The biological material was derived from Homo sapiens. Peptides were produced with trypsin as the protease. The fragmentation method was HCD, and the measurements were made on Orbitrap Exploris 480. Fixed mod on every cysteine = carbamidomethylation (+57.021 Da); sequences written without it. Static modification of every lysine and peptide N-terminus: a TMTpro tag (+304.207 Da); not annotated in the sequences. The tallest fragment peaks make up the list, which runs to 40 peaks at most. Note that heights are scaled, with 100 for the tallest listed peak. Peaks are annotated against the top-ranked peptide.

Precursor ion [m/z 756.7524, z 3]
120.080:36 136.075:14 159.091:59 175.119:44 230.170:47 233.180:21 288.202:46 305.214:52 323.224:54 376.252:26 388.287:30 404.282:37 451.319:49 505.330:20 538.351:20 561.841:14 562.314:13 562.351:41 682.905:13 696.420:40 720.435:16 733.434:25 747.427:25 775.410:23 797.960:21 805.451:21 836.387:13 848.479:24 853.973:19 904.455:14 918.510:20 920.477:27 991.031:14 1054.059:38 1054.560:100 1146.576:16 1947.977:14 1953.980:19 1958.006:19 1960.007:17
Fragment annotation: 175.119 y1, 288.202 y2, 775.410 y6, 904.455 y7, 1146.576 y9, 853.973 y12 2+, 376.252 b1, 562.314 b3, 561.841 b6 2+, 682.905 b8 2+, 747.427 b9 2+, 991.031 b13 2+, 305.214 intact tag
Rank 1: AGEAGKLEEVMQELR
Estimated confidence: 0.99
Runners-up: none close
Elemental formula: C85[13C]14H168N22[15N]4O31S | Monoisotopic mass: 2267.2441 Da | Precursor error: -3.8 ppm | Intensity explained: 28% | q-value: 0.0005 | Protein match: Coronin-1B (CORO1B, Q9BR76) | Organism: Homo sapiens | Observed mass: 2267.235 Da | Residues the ladder does not order: G2-E3, A4-K6, L7-E8, V10-E13